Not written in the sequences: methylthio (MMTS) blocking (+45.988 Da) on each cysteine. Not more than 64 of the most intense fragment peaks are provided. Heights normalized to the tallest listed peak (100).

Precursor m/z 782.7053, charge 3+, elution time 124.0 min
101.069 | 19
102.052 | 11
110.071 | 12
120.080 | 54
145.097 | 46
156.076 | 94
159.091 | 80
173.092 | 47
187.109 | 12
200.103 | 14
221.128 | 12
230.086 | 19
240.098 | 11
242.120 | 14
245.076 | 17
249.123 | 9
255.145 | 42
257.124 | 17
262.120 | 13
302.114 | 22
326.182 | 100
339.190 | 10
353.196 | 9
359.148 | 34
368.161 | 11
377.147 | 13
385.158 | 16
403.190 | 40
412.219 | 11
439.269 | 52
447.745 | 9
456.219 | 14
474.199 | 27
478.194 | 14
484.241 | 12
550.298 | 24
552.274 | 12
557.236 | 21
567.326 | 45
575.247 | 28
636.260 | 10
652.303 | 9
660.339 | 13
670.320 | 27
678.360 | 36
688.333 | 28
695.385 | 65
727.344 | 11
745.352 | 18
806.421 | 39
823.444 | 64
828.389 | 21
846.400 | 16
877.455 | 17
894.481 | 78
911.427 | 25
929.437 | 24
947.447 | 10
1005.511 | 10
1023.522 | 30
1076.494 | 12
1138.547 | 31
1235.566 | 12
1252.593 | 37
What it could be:
1. TAWDTLGTTFNDEAQQQLAVH - almost certain, 99%
Modified residues: none | Formula: C102H152N28O36 | Theoretical neutral mass: 2345.0924 Da | Precursor error: +0.7 ppm | Matched intensity: 84% | Species: Heligmosomoides polygyrus | Residues the ladder does not order: T1-A2, W3-D4
Peak annotations:
m/z 101.07: Imm-Q
m/z 110.07: Imm-H
m/z 120.08: Imm-F
m/z 145.10: a2
m/z 156.08: y1
m/z 159.09: Imm-W
m/z 173.09: b2
m/z 200.10: int. AQ
m/z 221.13: int. TF-CO
m/z 245.08: int. DE
m/z 249.12: int. TF
m/z 255.15: y2
m/z 257.12: int. QQ
m/z 262.12: int. FN
m/z 302.11: int. WD
m/z 326.18: y3
m/z 377.15: int. FND
m/z 439.27: y4
m/z 447.75: y8(2+)
m/z 456.22: int. AQQQ
m/z 474.20: b4
m/z 478.19: int. TFND
m/z 550.30: y5-NH3
m/z 557.24: b5-H2O
m/z 567.33: y5
m/z 575.25: b5
m/z 660.34: a6
m/z 670.32: b6-H2O
m/z 678.36: y6-NH3
m/z 688.33: b6
m/z 695.39: y6
m/z 727.34: b7-H2O
m/z 745.35: b7
m/z 806.42: y7-NH3
m/z 823.44: y7
m/z 828.39: b8-H2O
m/z 846.40: b8
m/z 877.46: y8-NH3
m/z 894.48: y8
m/z 929.44: b9-H2O
m/z 947.45: b9
m/z 1005.51: y9-H2O
m/z 1023.52: y9
m/z 1138.55: y10
m/z 1235.57: y11-NH3
m/z 1252.59: y11

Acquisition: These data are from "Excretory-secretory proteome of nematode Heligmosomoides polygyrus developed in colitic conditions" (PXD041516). Taxon: Heligmosomoides polygyrus bakeri. The sample: material: excretory-secretory products; time: L4 stage (6 days post infection). The protein sample was treated with trypsin for digestion. The instrument used was LTQ Orbitrap Elite.